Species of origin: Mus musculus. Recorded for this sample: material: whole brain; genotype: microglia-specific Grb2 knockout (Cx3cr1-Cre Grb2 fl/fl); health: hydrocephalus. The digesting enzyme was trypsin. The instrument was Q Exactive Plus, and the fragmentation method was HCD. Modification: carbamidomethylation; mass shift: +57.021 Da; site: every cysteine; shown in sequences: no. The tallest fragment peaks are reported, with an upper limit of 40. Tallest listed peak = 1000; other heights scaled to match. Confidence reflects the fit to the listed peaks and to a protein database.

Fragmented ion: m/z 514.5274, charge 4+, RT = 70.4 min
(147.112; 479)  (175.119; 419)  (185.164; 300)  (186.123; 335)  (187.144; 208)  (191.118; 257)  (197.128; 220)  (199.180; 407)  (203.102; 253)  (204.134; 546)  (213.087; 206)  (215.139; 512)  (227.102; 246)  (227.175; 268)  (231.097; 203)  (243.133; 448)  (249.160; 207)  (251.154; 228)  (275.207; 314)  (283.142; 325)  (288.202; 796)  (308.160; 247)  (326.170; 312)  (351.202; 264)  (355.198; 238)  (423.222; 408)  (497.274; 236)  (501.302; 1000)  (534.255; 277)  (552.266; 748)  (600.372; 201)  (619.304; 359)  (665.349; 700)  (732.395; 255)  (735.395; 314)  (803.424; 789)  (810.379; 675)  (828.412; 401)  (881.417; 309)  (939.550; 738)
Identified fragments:
147.112	y1
203.102	a2
213.087	b2-H2O
231.097	b2
251.154	y4^2
275.207	y2
326.170	b3-H2O
355.198	int. PEK
501.302	y4
600.372	y5
665.349	int. PLEVPE
735.395	y13^2
939.550	y8
First choice: ETIELTEDGKPLEVPEKK
Confidence: fairly confident, 90%
Formula: C90H151N21O33
Calculated mass: 2054.0783 Da
Precursor error: +1.1 ppm
Share of listed intensity explained: 33%
Backbone bonds with an ion: 7 of 17
From protein: Vesicular glutamate transporter 2 (Slc17a6, Q8BLE7)
Protein's organism: Mus musculus
Order not fixed by the main ion series: E1-T2, I3-L5, T6-K10, P11-E13, P15-E16